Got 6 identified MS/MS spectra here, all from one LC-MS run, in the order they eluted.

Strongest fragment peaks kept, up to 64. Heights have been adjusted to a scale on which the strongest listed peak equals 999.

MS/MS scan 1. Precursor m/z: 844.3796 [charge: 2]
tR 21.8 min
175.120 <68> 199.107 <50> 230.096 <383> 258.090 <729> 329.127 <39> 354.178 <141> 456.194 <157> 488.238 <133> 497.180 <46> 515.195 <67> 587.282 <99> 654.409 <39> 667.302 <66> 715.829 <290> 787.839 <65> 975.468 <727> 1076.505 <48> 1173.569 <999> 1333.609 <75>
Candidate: EGAPC[+57.0215]PTPGC[+57.0215]TGTVQR, probability 0.90
Marked peaks: 175.120 y(1), 199.107 internal PT, 230.096 internal PC[+57.0215]-CO, 258.090 internal PC[+57.0215], 329.127 internal APC[+57.0215], 456.194 internal PC[+57.0215]PT, 488.238 y(9)++, 497.180 b(5)-H2O, 515.195 b(5), 587.282 y(11)++, 667.302 y(12)++, 715.829 y(13)++, 975.468 y(9), 1076.505 y(10), 1173.569 y(11), 1333.609 y(12)

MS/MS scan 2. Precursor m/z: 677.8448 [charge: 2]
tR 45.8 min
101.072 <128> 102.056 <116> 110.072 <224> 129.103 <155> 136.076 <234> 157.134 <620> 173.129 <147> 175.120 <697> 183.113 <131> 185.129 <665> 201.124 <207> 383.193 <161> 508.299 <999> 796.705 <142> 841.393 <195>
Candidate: ALESIMSDPHVR, probability 0.90
Marked peaks: 102.056 E immonium, 110.072 H immonium, 157.134 a(2), 173.129 internal SI-CO, 175.120 y(1), 183.113 internal SI-H2O, 185.129 b(2), 201.124 internal SI, 383.193 b(4)-H2O, 508.299 y(4), 841.393 y(7)

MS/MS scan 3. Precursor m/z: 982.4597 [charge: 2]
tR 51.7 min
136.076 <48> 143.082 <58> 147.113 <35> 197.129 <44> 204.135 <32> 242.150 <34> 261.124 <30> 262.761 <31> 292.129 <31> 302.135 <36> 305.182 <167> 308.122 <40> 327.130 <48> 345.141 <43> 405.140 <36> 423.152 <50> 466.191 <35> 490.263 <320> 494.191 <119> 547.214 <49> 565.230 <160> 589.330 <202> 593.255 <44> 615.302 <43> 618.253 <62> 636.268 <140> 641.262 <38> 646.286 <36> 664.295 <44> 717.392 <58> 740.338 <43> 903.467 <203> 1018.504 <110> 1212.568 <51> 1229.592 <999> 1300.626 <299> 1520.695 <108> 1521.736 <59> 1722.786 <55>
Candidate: AAVDSGYAPNDWQVGQTGK, probability 0.99
Marked peaks: 136.076 Y immonium, 143.082 b(2), 147.113 y(1), 204.135 y(2), 242.150 b(3), 292.129 internal GYA, 302.135 internal VDS, 305.182 y(3), 327.130 internal PND, 423.152 internal DSGY, 490.263 y(5), 589.330 y(6), 615.302 y(11)++, 646.286 b(7)-H2O, 664.295 b(7), 717.392 y(7), 740.338 internal PNDWQV, 903.467 y(8), 1018.504 y(9), 1212.568 y(11)-NH3, 1229.592 y(11), 1300.626 y(12), 1722.786 y(16)

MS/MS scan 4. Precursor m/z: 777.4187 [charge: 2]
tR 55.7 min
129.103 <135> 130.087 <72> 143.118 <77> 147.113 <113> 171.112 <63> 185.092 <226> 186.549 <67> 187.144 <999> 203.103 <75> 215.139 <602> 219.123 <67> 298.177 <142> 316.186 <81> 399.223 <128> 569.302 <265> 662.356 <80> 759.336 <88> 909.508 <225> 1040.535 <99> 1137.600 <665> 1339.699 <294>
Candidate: TITTPMGVYSDKLK, probability 0.90
Marked peaks: 129.103 y(1)-H2O, 130.087 y(1)-NH3, 147.113 y(1), 185.092 internal TT-H2O, 187.144 a(2), 203.103 internal TT, 215.139 b(2), 298.177 b(3)-H2O, 316.186 b(3), 399.223 b(4)-H2O, 569.302 y(10)++, 909.508 y(8), 1040.535 y(9), 1137.600 y(10), 1339.699 y(12)

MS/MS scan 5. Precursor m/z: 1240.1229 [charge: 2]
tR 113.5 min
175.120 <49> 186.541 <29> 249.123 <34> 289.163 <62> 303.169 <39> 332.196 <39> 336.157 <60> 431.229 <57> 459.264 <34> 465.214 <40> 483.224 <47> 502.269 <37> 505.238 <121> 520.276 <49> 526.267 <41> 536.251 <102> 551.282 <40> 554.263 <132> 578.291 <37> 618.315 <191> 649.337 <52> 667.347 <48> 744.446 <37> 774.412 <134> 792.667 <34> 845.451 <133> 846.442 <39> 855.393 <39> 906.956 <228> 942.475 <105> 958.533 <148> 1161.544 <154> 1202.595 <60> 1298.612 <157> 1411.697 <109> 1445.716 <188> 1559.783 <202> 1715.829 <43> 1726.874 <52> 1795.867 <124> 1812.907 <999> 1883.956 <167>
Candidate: IAFTYAPGVNGSVEDIAGVLSENR, probability 0.99
Marked peaks: 175.120 y(1), 249.123 internal FT, 289.163 y(2), 332.196 b(3), 336.157 internal TYA, 483.224 internal AFTY, 505.238 y(4), 578.291 b(5)-H2O, 618.315 y(5), 649.337 b(6)-H2O, 667.347 b(6), 774.412 y(7), 845.451 y(8), 906.956 y(18)++, 942.475 y(19)++, 958.533 y(9), 1161.544 b(12)-NH3, 1202.595 y(11), 1445.716 y(14), 1559.783 y(15), 1715.829 y(17), 1795.867 y(18)-NH3, 1812.907 y(18), 1883.956 y(19)

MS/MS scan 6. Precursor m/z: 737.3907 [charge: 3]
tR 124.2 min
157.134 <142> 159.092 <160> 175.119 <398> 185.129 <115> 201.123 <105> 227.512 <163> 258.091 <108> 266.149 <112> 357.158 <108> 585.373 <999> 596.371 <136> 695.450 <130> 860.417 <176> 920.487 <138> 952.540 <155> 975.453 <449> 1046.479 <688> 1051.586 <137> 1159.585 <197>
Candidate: VGIGLAALPC[+57.0215]VIADC[+57.0215]DPSLIR, probability 0.90
Marked peaks: 157.134 internal LA-CO, 175.119 y(1), 185.129 internal LA, 201.123 internal SL, 258.091 internal PC[+57.0215], 357.158 internal PC[+57.0215]V, 585.373 y(5), 695.450 b(8), 860.417 y(7), 952.540 b(10), 975.453 y(8), 1046.479 y(9), 1051.586 b(11), 1159.585 y(10)

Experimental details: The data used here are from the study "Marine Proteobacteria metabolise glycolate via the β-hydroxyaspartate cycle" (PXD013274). The sample was sourced from Paracoccus denitrificans PD1222. Experimental condition: strain: PD1222; material: cells; time: mid-exponential phase; extract: SDS lysate, tryptic peptides (SP3). Protein digestion was performed with trypsin. Instrument = Q Exactive.